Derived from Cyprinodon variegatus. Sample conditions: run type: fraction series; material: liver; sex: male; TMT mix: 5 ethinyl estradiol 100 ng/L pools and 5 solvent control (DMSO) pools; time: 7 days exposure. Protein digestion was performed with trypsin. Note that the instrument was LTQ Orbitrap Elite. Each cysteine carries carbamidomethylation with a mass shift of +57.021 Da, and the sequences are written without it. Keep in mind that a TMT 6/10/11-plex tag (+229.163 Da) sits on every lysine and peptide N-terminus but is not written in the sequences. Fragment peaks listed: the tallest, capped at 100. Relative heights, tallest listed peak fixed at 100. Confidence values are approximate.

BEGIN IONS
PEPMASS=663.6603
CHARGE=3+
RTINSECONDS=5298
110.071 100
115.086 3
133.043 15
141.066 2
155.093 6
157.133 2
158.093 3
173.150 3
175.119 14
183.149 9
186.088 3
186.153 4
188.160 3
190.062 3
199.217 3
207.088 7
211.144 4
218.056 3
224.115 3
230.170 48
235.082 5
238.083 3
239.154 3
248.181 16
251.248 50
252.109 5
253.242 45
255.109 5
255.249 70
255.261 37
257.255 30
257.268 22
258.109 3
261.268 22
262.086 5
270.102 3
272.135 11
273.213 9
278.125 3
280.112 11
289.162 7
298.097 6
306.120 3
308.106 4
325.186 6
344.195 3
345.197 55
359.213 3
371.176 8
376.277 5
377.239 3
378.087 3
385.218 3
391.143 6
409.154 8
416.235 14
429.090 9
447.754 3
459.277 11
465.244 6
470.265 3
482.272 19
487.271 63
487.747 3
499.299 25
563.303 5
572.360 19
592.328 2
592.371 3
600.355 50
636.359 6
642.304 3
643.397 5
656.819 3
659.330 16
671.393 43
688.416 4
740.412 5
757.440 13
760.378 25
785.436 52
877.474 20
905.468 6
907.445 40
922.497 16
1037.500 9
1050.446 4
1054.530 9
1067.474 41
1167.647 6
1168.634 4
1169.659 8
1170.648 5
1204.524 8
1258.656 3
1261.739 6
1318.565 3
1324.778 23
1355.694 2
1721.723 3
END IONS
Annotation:
175.119  y1
289.162  y2
499.299  y4
659.330  y5
760.378  y6
907.445  y7
1067.474  y8
1204.524  y9
345.197  b1
416.235  b2
487.271  b3
600.355  b4
671.393  b5
785.436  b6
922.497  b7
158.093  y1-NH3
272.135  y2-NH3
385.218  y3-NH3
482.272  y4-NH3
642.304  y5-NH3
1050.446  y8-NH3
905.468  b7-NH3
656.819  b10-H2O^2
459.277  a3
572.360  a4
643.397  a5
757.440  a6
183.149  PI-CO internal
186.088  AN internal
211.144  PI internal
224.115  NH-CO internal
252.109  NH internal
262.086  TC internal
270.102  HC-CO internal
280.112  CF-CO internal
298.097  HC internal
308.106  CF internal
325.186  PIN internal
371.176  CPI internal
391.143  CFT-H2O internal
409.154  CFT internal
110.071  imm H
133.043  imm C(cam)
230.170  whole tag
Sequences that fit:
- N(+0.98)AAIANHCFTCPINR 99%
Modified residues: deamidation on N1; Elemental formula: C81[13C]4H134N25[15N]O25S2; Theoretical neutral mass: 1987.9559 Da; Bonds covered: 13 of 14; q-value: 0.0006; Protein's organism: Cyprinodon variegatus; Measured neutral mass: 1987.959 Da